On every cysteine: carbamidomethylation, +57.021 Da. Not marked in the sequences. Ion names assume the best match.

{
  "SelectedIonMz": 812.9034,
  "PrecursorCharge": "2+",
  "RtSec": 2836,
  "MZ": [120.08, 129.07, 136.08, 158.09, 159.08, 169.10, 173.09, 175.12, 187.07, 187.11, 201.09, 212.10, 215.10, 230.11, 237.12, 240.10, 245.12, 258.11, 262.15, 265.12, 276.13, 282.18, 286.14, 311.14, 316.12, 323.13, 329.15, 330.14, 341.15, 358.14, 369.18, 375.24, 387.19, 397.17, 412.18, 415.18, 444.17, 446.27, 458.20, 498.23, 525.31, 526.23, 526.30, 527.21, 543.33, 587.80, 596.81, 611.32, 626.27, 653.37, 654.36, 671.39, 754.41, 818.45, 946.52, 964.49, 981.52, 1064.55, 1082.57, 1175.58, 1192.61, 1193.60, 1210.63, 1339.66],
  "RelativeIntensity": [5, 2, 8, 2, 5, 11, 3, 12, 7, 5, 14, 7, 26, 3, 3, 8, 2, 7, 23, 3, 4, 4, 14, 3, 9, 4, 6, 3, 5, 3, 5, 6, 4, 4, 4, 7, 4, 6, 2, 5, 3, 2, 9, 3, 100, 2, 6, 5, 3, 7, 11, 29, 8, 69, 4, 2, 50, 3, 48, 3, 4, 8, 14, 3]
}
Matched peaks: immonium F = 120.08, immonium Y = 136.08, y1-17 = 158.09, int DA-28 = 159.08, int PA = 169.10, int AE-28 = 173.09, y1 = 175.12, int DA = 187.07, a2 = 187.11, int AE = 201.09, int QT-18 = 212.10, b2 = 215.10, int QT = 230.11, int TY-28 = 237.12, int EQ-18 = 240.10, y2-17 = 245.12, int EQ = 258.11, y2 = 262.15, int TY = 265.12, int FQ = 276.13, int PAI = 282.18, b3 = 286.14, int AEQ-18 = 311.14, int DAE = 316.12, int AEQ = 329.15, y3 = 375.24, a4 = 387.19, b4-18 = 397.17, b4 = 415.18, int DAEQ = 444.17, y4 = 446.27, y5-18 = 525.31, y5-17 = 526.30, y5 = 543.33, y10-18^2 = 596.81, b6-18 = 626.27, y6-18 = 653.37, y6-17 = 654.36, y6 = 671.39, y7 = 818.45, y8-17 = 964.49, y8 = 981.52, y9-18 = 1064.55, y9 = 1082.57, y10-18 = 1192.61, y10-17 = 1193.60, y10 = 1210.63, y11 = 1339.66
Possible identities:
* VDAEQTYFQPAISR (99%)
Modifications: none
Elemental formula: C72H109N19O24
Precursor error: +1.8 ppm
Intensity explained: 91%
Bonds covered: 12 of 13
Species: Homo sapiens
Stretches of unproven order: V1-D2

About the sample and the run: Sample: Homo sapiens. For these spectra the fragmentation method was HCD.